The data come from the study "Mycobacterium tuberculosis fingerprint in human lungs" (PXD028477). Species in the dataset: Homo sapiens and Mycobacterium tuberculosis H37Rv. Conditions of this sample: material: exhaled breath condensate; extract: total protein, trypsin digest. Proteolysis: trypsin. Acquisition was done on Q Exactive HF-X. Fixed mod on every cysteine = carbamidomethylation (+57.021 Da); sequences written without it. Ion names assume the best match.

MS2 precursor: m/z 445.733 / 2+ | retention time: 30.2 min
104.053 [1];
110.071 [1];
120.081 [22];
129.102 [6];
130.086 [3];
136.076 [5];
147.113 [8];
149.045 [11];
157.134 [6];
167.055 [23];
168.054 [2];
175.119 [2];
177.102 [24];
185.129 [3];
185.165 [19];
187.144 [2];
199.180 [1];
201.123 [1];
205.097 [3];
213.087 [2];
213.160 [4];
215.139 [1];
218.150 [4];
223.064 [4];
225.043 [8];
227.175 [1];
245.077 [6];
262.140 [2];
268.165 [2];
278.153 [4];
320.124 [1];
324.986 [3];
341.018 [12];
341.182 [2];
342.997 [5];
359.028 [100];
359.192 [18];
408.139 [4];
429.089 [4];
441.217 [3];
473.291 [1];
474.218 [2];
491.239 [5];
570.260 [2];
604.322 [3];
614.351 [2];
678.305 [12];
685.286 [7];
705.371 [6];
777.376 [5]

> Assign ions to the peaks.
F immonium: 120.081
a2+: 185.165
y3+: 359.192
y6+: 678.305
y1+: 147.113
y1-H2O+: 129.102
y7+: 777.376
b2+: 213.160
y1-NH3+: 130.086
y3-H2O+: 341.182
y4+: 474.218
y2+: 262.140

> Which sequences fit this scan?
IVGFDPDK
Confidence: 99%
Next best: none close
Likely co-fragmented peptide: GFDEYMK/2 at m/z 445.19, with b2+ 205.097, y2+ 278.153, b3+ 320.124, y3+ 441.217, y4+ 570.260, y5+ 685.286